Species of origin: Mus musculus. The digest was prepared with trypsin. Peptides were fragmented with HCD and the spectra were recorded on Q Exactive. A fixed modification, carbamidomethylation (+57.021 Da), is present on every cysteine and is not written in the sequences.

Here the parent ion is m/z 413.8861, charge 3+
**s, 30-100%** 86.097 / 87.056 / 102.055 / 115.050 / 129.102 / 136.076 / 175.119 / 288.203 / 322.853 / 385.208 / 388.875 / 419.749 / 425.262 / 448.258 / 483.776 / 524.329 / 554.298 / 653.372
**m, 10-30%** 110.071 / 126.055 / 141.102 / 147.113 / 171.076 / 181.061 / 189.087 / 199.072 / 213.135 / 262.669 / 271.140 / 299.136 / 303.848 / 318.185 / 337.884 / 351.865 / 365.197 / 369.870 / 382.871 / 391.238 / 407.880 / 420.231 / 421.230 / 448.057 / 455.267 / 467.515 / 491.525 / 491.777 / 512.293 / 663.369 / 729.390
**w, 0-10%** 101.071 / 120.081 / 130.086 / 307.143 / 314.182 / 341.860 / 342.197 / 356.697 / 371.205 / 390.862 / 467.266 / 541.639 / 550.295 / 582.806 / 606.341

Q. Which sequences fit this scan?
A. ESGAK[GG]EVHIR
P(correct): 99%
Other possibilities: none

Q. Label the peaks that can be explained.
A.
immonium L/I	86.097
a(1)	102.055
immonium H	110.071
y(1)	175.119
a(2)	189.087
b(2)-18	199.072
y(3)(2+)	213.135
y(4)(2+)	262.669
y(2)	288.203
y(5)-18(2+)	318.185
y(7)(3+)	322.853
y(8)(3+)	341.860
y(8)(3+)+i	342.197
GAK[GG] internal	371.205
parent-18(3+)	407.880
y(3)	425.262
y(6)(2+)	448.258
y(7)(2+)	483.776
y(8)(2+)	512.293
y(4)	524.329
y(5)	653.372